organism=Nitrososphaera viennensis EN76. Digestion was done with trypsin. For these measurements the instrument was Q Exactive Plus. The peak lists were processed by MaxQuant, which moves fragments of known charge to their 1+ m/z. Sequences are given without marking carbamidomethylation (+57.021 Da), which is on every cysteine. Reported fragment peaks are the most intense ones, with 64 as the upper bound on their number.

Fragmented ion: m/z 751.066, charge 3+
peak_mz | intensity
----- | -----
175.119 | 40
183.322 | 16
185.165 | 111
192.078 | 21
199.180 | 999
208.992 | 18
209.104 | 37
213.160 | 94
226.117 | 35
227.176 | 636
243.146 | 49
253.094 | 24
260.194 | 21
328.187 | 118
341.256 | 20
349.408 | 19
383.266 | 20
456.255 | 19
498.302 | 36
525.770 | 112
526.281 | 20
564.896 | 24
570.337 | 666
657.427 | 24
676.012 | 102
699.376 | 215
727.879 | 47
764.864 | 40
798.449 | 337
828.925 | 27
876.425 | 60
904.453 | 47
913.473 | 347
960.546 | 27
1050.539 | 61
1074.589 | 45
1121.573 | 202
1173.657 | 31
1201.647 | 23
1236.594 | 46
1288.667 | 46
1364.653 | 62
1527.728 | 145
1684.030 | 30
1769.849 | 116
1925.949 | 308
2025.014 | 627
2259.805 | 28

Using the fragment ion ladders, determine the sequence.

The neutral mass is 2250.176 Da for the 3+ precursor at m/z 751.066.

Take water plus a proton (19.018) as the start and read the y series from the C-terminus:
y1 175.119: +156.101 = R
y ion 570.337: +395.218 = a stretch that the mass alone does not identify
y ion 699.376: +129.039 = E
y ion 798.449: +99.073 = V
y ion 913.473: +115.024 = D
y ion 1050.539: +137.066 = H
y ion 1121.573: +71.034 = A
y ion 1236.594: +115.021 = D
y ion 1364.653: +128.059 = Q
y ion 1527.728: +163.075 = Y
y ion 1769.849: +242.121 = a gap consistent with E + L/I, or K + N, or N + Q
y ion 1925.949: +156.100 = a gap consistent with R, or G + V
y ion 2025.014: +99.065 = V
Difference between MH+ and the last y ion: 226.17 = possibly L/I + L/I

b fragments, read from the N-terminus, starting with one proton (1.007):
b2 227.176: +226.169 = possibly L/I + L/I
b ion 383.266: +156.090 = a gap consistent with R, or G + V
b ion 1201.647: +818.381 = a stretch that the mass alone does not identify

The complement of y 1925.949 lies 57.02 from b 383.266: G
The complement of y 1769.849 lies 99.08 from b 383.266: V

Combined: [gap 226.169]VGV[gap 242.121]YQDAHDVE[gap 395.218]R. These steps give only the mass of each gap.

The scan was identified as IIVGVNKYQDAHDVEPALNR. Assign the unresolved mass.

Gap 226.169 -> II (226.168)
Gap 242.121 -> NK (242.138)
Gap 395.218 -> PALN (395.217)
Whole peptide: calculated 2250.176 Da, measured 2250.176.

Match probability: 0.99
Matched peaks:
175.119  y1
185.165  internal IV-CO
199.180  a2
209.104  internal AH
213.160  internal IV
227.176  b2
243.146  internal NK
253.094  internal HD
383.266  b4
456.255  y4-NH3
525.770  y9++
570.337  y5
699.376  y6
798.449  y7
876.425  y15-H2O++
913.473  y8
1050.539  y9
1121.573  y10
1173.657  a11
1201.647  b11
1236.594  y11
1364.653  y12
1527.728  y13
1769.849  y15
1925.949  y17
2025.014  y18